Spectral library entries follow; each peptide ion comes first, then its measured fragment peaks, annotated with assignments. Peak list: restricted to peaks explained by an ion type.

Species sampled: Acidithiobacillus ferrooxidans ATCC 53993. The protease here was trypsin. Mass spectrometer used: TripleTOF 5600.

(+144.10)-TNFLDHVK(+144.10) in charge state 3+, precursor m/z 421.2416
```text
110.072   999 = H immonium
120.080   199 = F immonium
145.110   190 = whole tag
218.164   165 = a1
246.154   156 = b1
253.092   96 = internal DH
291.217   824 = y1
342.189   116 = b2-H2O
360.201   307 = b2
390.284   555 = y2
479.275   471 = a3
507.269   410 = b3
527.342   143 = y3
603.337   43 = b4-NH3
620.345   120 = b4
624.358   49 = y4-H2O
642.375   81 = y4
735.376   288 = b5
```
Confidence: 0.99